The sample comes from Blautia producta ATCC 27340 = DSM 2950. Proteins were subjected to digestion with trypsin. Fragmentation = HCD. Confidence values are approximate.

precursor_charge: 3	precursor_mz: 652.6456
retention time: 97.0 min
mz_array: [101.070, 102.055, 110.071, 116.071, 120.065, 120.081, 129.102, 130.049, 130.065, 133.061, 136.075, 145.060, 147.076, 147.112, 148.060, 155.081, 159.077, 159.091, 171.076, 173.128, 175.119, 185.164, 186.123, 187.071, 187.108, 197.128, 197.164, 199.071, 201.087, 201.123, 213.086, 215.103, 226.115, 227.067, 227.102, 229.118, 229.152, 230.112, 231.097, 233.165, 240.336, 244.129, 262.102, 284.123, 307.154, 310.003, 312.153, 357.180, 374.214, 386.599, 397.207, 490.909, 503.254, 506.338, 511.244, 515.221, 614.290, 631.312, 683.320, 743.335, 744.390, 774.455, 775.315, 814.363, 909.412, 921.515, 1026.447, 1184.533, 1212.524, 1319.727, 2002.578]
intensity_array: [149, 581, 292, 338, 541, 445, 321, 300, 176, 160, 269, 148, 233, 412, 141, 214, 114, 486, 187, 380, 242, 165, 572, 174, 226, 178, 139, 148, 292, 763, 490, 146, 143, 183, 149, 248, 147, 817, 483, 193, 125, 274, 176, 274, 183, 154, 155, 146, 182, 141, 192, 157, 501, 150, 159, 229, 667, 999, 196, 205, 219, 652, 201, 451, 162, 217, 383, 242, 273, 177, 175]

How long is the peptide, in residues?
The peptide is 17 residues long.

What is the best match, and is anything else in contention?
DVYHVEAPDWLQEAAGR [near certain, 99%]

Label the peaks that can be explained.
101.07 = imm. Q, 102.06 = imm. E, 110.07 = imm. H, 136.08 = imm. Y, 159.09 = imm. W, 175.12 = y1, 187.11 = a2, 215.10 = b2, 284.12 = int. APD, 307.15 = y6-H2O++, 357.18 = y4-NH3, 374.21 = y4, 397.21 = int. VEAP, 503.25 = y5, 515.22 = b4, 614.29 = b5, 631.31 = y6, 743.34 = b6, 744.39 = y7, 814.36 = b7, 1026.45 = b9, 1184.53 = a10, 1212.52 = b10